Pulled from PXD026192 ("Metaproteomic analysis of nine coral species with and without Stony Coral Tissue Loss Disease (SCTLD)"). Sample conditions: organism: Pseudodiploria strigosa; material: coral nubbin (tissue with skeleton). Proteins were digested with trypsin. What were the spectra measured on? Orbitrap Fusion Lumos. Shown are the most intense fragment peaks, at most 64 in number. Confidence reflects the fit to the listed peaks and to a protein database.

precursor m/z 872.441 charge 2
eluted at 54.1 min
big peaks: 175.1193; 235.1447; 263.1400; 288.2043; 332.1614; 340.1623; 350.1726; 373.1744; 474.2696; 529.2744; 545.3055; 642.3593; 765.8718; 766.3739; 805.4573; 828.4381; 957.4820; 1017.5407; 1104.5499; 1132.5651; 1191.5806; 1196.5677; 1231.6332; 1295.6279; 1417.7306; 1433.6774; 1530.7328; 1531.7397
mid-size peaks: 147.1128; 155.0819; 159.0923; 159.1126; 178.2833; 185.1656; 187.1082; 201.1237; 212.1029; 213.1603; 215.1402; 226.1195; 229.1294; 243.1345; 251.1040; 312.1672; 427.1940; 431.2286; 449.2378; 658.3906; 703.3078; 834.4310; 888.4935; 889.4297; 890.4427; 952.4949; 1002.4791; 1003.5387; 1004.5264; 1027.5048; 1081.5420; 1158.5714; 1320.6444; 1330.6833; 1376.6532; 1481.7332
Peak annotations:
1132.5651	y10-CH4SO
1231.6332	y11-CH4SO
332.1614	b3-H2O
235.1447	a2
1417.7306	y13-CH4SO
263.1400	b2
1196.5677	y10
1017.5407	y9-CH4SO
1295.6279	y11
175.1193	y1
545.3055	y5
805.4573	y7
288.2043	y2
474.2696	y4
350.1726	b3
1081.5420	y9
431.2286	b4-H2O
888.4935	y8-CH4SO
952.4949	y8
1481.7332	y13
658.3906	y6
449.2378	b4
Best hit: VYSVVDEM[Oxidation]FLAGEIR (99%)
Mods: oxidation on M8
Explained intensity: 49%
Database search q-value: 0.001
Stretches of unproven order: V1-Y2, G12-E13